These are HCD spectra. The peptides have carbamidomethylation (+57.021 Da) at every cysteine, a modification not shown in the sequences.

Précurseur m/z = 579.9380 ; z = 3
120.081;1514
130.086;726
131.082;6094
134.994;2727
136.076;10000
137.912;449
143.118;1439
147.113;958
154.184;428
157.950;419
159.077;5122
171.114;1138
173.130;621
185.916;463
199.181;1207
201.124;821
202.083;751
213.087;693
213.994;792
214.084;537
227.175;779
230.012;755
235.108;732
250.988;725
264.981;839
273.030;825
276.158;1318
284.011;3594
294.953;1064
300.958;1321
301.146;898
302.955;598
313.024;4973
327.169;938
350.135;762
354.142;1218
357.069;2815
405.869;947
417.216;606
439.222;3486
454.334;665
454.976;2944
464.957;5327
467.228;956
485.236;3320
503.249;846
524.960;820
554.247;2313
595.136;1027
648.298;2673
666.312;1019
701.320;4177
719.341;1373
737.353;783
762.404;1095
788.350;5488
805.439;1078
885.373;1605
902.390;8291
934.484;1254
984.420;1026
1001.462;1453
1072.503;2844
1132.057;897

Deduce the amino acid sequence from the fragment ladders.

For the precursor at m/z 579.9380 in charge state 3+, the neutral mass is 1736.792 Da.

Stepping through the y ions from the C-terminus, beginning from water plus a proton (19.018):
y1 147.113: +128.095 = K
y2 276.158: +129.045 = E
y3 439.222: +163.064 = Y
y4 554.247: +115.025 = D
y5 701.320: +147.073 = F
y6 788.350: +87.030 = S
y7 902.390: +114.040 = N
y8 1001.462: +99.072 = V
y9 1072.503: +71.041 = A
Gap between the last y ion and the whole peptide (MH+): 665.30 = a stretch of undetermined residues

b ions read from the N-terminal end; the starting point is a proton (1.007):
b2 159.077: +158.070 = tentatively A + S, or G + T, order unknown
b ion 503.249: +344.172 = a stretch of undetermined residues
b ion 666.312: +163.063 = Y
b ion 737.353: +71.041 = A

The steps fix [158.070 Da][344.172 Da]YAVNSFDYEK, where a mass stands for residues that they leave open.

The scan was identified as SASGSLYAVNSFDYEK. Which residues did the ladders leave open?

Gap 158.070 -> SA (158.069)
Gap 344.172 -> SGSL (344.170)
Its calculated mass is 1736.789 Da, and the precursor gives 1736.792.

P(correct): 0.99
Peaks accounted for: imm F at 120.081 | y1-17 at 130.086 | a2 at 131.082 | imm Y at 136.076 | internal AV-28 at 143.118 | y1 at 147.113 | b2 at 159.077 | internal AV at 171.114 | internal SL-28 at 173.130 | internal SL at 201.124 | internal NS at 202.083 | internal YA at 235.108 | y2 at 276.158 | internal SFD at 350.135 | y3 at 439.222 | b6-18 at 485.236 | b6 at 503.249 | y4 at 554.247 | b7-18 at 648.298 | b7 at 666.312 | y5 at 701.320 | b8-18 at 719.341 | b8 at 737.353 | y6 at 788.350 | y7-17 at 885.373 | y7 at 902.390 | y8 at 1001.462 | y9 at 1072.503